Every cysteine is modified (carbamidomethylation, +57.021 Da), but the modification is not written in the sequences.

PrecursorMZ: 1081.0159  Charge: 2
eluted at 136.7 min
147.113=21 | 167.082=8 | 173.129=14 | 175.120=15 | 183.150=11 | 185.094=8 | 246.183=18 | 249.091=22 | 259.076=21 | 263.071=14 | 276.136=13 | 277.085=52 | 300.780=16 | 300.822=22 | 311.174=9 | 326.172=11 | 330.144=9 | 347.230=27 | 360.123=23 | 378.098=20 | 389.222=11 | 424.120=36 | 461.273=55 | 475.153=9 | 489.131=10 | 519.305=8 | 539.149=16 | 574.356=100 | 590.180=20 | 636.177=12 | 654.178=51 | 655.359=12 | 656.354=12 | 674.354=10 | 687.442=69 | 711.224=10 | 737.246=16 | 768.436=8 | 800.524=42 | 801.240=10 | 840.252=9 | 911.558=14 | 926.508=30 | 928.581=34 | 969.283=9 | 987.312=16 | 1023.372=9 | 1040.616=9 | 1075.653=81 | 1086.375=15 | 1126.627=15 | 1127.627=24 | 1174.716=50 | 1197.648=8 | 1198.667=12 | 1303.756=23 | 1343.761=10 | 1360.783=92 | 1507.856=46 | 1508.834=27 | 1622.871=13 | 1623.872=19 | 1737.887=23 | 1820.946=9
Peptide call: M(ox)EM(ox)DDFGEVFQIILNTVK [0.99]
Modifications: oxidation on M1 and oxidation on M3
Molecular formula: C95H149N21O32S2
Monoisotopic mass: 2160.0119 Da
Precursor mass error: +2.5 ppm
Explained intensity: 76%
Stretches of unproven order: M1-E2
Interpreted peaks: 147.113 = y1 +K, 246.183 = y2 +V, 347.230 = y3 +T, 461.273 = y4 +N, 574.356 = y5 +L, 687.442 = y6 +I, 800.524 = y7 +I, 928.581 = y8 +Q, 1075.653 = y9 +F, 1174.716 = y10 +V, 1303.756 = y11 +E, 1360.783 = y12 +G, 1507.856 = y13 +F, 1622.871 = y14 +D, 1737.887 = y15 +D, 277.085 = b2 +M(ox)E, 424.120 = b3 +M(ox), 539.149 = b4 +D, 654.178 = b5 +D, 801.240 = b6 +F, 987.312 = b8 +GE, 1086.375 = b9 +V, 911.558 = y8-NH3, 1343.761 = y12-NH3, 1820.946 = y16-CH4SO, 259.076 = b2-H2O, 360.123 = b3-CH4SO, 475.153 = b4-CH4SO, 590.180 = b5-CH4SO, 737.246 = b6-CH4SO, 840.252 = b7-H2O, 969.283 = b8-H2O, 249.091 = a2, 263.071 = int(M(ox)D), 276.136 = int(FQ), 378.098 = int(M(ox)DD), 1623.872 = y14 M+1

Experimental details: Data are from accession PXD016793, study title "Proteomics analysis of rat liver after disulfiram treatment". Taxon: Rattus norvegicus. Digestion was done with trypsin. The instrument in this experiment was Q Exactive; ions were fragmented by HCD.